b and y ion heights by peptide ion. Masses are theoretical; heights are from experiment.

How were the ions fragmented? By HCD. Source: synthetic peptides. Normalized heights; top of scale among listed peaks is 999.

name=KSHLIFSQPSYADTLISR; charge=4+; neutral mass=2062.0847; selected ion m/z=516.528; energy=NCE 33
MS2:
175.119 (435) (y1),
216.134 (72) (b2),
262.151 (348) (y2),
363.719 (76) (b6++),
375.235 (999) (y3),
407.235 (172) (b7++),
466.277 (103) (b4),
471.264 (261) (b8++),
488.319 (402) (y4),
519.790 (77) (b9++),
563.306 (170) (b10++),
579.361 (176) (b5),
589.367 (390) (y5),
601.321 (158) (b16+++),
625.822 (68) (y11++),
644.838 (214) (b11++),
704.394 (379) (y6),
726.430 (109) (b6),
775.431 (187) (y7),
788.394 (74) (b14++),
813.462 (99) (b7),
938.494 (209) (y8),
941.520 (322) (b8)

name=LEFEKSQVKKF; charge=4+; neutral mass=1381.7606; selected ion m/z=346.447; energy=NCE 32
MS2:
166.086 (493) (y1),
243.134 (147) (b2),
261.176 (56) (y4++),
294.181 (999) (y2),
325.205 (19) (y5++),
331.862 (23) (y8+++),
368.721 (260) (y6++),
380.885 (167) (y9+++),
390.202 (33) (b3),
422.276 (566) (y3),
432.769 (412) (y7++),
497.290 (549) (y8++),
521.345 (229) (y4),
570.824 (141) (y9++),
649.403 (67) (y5),
736.435 (336) (y6),
864.530 (63) (y7)

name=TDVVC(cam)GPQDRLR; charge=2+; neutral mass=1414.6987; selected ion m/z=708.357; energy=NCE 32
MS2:
175.119 (141) (y1),
217.082 (170) (b2),
288.203 (62) (y2),
316.150 (316) (b3),
392.725 (30) (y6++),
415.219 (62) (b4),
421.236 (79) (y7++),
444.304 (206) (y3),
501.251 (83) (y8++),
550.785 (86) (y9++),
559.331 (4) (y4),
575.249 (15) (b5),
600.319 (999) (y10++),
632.271 (7) (b6),
657.833 (33) (y11++),
784.442 (18) (y6),
841.464 (45) (y7),
972.409 (21) (b9),
1001.495 (51) (y8),
1100.563 (20) (y9),
1128.510 (31) (b10),
1241.594 (29) (b11)

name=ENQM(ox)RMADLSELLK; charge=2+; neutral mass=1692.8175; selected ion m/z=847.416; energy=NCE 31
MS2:
147.113 (999) (y1),
260.197 (828) (y2),
373.281 (360) (y3),
553.242 (100) (b9++),
589.356 (87) (y5),
596.758 (101) (b10++),
661.279 (487) (b11++),
702.440 (654) (y6),
717.821 (134) (b12++),
992.392 (397) (b8),
1321.551 (487) (b11),
1434.635 (404) (b12)

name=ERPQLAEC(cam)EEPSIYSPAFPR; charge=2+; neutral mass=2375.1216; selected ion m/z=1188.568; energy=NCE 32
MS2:
175.119 (150) (y1),
272.172 (387) (y2),
286.151 (478) (b2),
419.240 (48) (y3),
511.262 (65) (b4),
587.330 (277) (y5),
624.346 (55) (b5),
695.383 (42) (b6),
770.359 (48) (b13++),
824.426 (297) (b7),
837.425 (136) (y7),
851.891 (45) (b14++),
895.407 (41) (b15++),
950.509 (59) (y8),
984.457 (45) (b8),
1045.996 (123) (y18++),
1113.499 (251) (b9),
1124.047 (704) (y19++),
1134.594 (999) (y10),
1242.542 (665) (b10),
1263.637 (347) (y11),
1392.679 (58) (y12),
1539.711 (67) (b13),
1552.710 (261) (y13),
1681.753 (98) (y14),
1702.774 (100) (b14),
1752.790 (164) (y15),
1789.806 (84) (b15),
1865.874 (64) (y16)